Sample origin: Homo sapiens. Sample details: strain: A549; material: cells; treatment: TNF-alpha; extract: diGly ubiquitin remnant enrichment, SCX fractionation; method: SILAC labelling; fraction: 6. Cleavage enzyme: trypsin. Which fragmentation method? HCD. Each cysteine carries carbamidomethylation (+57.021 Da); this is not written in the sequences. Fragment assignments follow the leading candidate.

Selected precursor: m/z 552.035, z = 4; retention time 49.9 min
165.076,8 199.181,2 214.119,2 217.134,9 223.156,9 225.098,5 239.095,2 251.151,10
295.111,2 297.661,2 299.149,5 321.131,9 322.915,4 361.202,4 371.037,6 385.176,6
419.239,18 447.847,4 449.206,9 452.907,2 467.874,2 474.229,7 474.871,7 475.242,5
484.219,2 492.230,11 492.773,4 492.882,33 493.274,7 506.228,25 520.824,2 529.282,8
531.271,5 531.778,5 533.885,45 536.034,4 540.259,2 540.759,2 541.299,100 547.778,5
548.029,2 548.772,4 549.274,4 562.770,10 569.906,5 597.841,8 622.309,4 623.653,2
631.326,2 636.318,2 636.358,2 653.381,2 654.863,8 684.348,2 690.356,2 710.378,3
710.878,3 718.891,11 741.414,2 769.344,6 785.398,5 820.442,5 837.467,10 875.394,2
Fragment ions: 653.381 = y5; 837.467 = y7; 419.239 = y7²⁺; 492.773 = y8²⁺; 541.299 = y9²⁺; 361.202 = y9³⁺; 597.841 = y10²⁺; 654.863 = y11²⁺; 718.891 = y12²⁺; 251.151 = b2; 475.242 = b4; 622.309 = b5; 769.344 = b6; 385.176 = b6²⁺; 449.206 = b7²⁺; 506.228 = b8²⁺; 562.770 = b9²⁺; 636.358 = y5-NH3; 820.442 = y7-NH3; 710.378 = y12-NH3²⁺; 223.156 = a2; 536.034 = prec-CH4SO⁴⁺; 547.778 = prec-NH3⁴⁺; 225.098 = SH internal; 295.111 = FM(+15.99) internal; 548.029 = prec-NH3⁴⁺ isotope; 710.878 = y12-NH3²⁺ isotope
Assignment: HISHFM(+15.99)QNIPFPSPQRPR 0.99
Monoisotopic mass: 2204.1062 Da
Matched intensity: 55%
Bonds covered: 10 of 17
Source protein: DENN domain-containing protein 4C (DENND4C, Q5VZ89)
Measured neutral mass: 2204.111 Da